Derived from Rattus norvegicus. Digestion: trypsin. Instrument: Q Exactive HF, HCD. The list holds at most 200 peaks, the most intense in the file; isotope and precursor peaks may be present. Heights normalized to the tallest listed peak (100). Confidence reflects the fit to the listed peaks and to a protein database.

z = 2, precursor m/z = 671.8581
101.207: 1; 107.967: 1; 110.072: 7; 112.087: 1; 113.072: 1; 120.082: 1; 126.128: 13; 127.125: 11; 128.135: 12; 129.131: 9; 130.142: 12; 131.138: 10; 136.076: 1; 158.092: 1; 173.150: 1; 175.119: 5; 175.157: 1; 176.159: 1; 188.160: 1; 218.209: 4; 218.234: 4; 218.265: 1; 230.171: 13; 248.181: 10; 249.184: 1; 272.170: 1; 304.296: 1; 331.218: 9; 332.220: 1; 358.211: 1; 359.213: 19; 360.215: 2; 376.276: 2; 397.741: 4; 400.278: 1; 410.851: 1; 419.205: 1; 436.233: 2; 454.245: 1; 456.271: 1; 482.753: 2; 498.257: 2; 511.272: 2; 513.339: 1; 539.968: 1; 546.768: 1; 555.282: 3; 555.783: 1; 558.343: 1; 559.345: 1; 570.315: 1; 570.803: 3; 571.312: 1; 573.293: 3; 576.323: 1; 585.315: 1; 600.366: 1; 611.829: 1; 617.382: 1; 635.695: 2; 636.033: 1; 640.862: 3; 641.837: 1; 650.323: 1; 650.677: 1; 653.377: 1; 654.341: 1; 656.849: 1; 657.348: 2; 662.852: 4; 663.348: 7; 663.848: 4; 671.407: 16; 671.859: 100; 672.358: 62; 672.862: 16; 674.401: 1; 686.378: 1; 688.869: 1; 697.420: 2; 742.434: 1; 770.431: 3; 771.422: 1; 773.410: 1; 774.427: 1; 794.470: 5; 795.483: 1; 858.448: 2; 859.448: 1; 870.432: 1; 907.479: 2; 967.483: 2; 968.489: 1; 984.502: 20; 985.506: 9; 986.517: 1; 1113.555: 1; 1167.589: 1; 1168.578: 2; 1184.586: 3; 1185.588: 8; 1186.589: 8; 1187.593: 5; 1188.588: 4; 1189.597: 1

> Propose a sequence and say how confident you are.
[TMT6plex]-EPNSLHGGFR, confident, 99%

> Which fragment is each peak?
imm(H) 110.072, imm(R-17) 112.087, imm(F) 120.082, reporter ion 126.128, reporter ion 127.125, reporter ion 128.135, reporter ion 129.131, reporter ion 130.142, reporter ion 131.138, y1-17 158.092, y1 175.119, cleaved tag 230.171, a1 331.218, a1 M+1 332.220, b1 359.213, b1 M+1 360.215, y4-17 419.205, y4 436.233, b6^2+ 454.245, b2 456.271, b7^2+ 482.753, b8^2+ 511.272, b3 570.315, y5 573.293, b4 657.348, precursor-18^2+ 662.852, precursor-17^2+ 663.348, precursor-17^2+ M+1 663.848, precursor^2+ 671.859, precursor^2+ M+1 672.358, precursor^2+ M+2 672.862, y6 686.378, a5 742.434, b5 770.431, y7 773.410, y8-17 870.432, b6 907.479, y9-17 967.483, y9-17 M+1 968.489, y9 984.502, y9 M+1 985.506, y9 M+2 986.517, b9 1168.578